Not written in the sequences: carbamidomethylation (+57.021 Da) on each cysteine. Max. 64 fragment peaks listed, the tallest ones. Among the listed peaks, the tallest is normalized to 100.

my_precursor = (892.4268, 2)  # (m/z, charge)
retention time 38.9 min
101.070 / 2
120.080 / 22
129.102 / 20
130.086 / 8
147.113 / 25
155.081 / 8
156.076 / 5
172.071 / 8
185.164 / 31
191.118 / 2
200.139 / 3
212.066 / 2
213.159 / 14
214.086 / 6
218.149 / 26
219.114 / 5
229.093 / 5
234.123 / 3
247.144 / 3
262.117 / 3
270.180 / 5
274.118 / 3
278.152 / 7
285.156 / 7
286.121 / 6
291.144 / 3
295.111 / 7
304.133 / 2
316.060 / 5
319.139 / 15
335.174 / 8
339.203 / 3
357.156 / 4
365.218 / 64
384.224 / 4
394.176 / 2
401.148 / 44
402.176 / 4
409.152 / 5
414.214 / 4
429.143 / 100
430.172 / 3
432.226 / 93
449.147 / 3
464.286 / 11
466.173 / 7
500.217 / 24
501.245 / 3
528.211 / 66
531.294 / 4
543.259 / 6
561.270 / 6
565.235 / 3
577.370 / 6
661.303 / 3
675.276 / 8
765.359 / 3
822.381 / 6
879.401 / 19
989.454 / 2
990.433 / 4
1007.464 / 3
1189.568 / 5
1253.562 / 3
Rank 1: VIGNFM[Oxidation]VQGGGFEPGMK
Conf.: 0.99
Alternative assignments: none
Elemental formula: C79H122N20O23S2 | Calculated monoisotopic mass: 1782.8433 Da | Precursor mass error: -2.4 ppm | Share of listed intensity explained: 45% | Cleavages seen: 13 of 16 | Measured neutral mass: 1782.839 Da
Identified fragments:
* 101.07 = imm(Q)
* 120.08 = imm(F)
* 129.10 = y1-H2O
* 130.09 = y1-NH3
* 147.11 = y1
* 172.07 = internal GGG
* 185.16 = a2
* 213.16 = b2
* 262.12 = internal GGF
* 270.18 = b3
* 278.15 = y2
* 285.16 = internal IGN
* 286.12 = internal PGM
* 319.14 = internal GNF
* 335.17 = y3
* 384.22 = b4
* 394.18 = internal FM[Oxidation]V
* 409.15 = internal NFM[Oxidation]
* 414.21 = y4-H2O
* 432.23 = y4
* 466.17 = internal GNFM[Oxidation]
* 531.29 = b5
* 543.26 = y5-H2O
* 561.27 = y5
* 661.30 = b6-NH3
* 765.36 = y7
* 822.38 = y8
* 879.40 = y9
* 989.45 = y10-H2O
* 990.43 = y10-NH3
* 1007.46 = y10
* 1189.57 = y12-CH4SO
* 1253.56 = y12

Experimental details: Peptides were generated by digestion with trypsin. Precursors were fragmented using HCD; instrument: LTQ Orbitrap Velos.